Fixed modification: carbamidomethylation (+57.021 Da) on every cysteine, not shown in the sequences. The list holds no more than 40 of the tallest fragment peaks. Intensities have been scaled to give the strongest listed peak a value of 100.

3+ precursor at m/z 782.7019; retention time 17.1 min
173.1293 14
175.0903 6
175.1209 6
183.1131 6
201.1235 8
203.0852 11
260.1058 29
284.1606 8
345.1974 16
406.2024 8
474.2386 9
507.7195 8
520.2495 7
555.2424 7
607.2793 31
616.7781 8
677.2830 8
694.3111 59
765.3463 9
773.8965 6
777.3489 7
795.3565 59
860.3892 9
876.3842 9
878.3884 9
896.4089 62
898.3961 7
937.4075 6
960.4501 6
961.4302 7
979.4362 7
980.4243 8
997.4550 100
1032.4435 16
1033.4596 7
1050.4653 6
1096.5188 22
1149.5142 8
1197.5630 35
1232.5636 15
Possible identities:
1. MAGLTSSGGNSSVTVTTTSSNSSGR (99%)
Formula: C90H156N30O41S
Monoisotopic mass: 2345.0765 Da
Precursor error: +3.1 ppm
Matched intensity: 84%
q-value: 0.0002
Observed mass: 2345.084 Da
What each peak is: 173.13 [internal VT-CO]; 175.09 [a2]; 175.12 [y1]; 183.11 [internal VT-H2O]; 201.12 [internal VT]; 203.09 [b2]; 260.11 [b3]; 406.20 [y4]; 474.24 [b5]; 520.25 [y5]; 607.28 [y6]; 677.28 [y7-NH3]; 694.31 [y7]; 777.35 [y8-H2O]; 795.36 [y8]; 876.38 [b10]; 878.39 [y9-H2O]; 896.41 [y9]; 979.44 [y10-H2O]; 980.42 [y10-NH3]; 997.46 [y10]; 1032.44 [b12-H2O]; 1050.47 [b12]; 1096.52 [y11]; 1149.51 [b13]; 1197.56 [y12]; 1232.56 [b14-H2O]

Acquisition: The specimen is from Mustela nigripes. Recorded for this sample: material: semen (pooled by diet group); method: C18 nanoLC 60 min, Orbitrap Exploris 480, data-dependent acquisition. Digest: trypsin.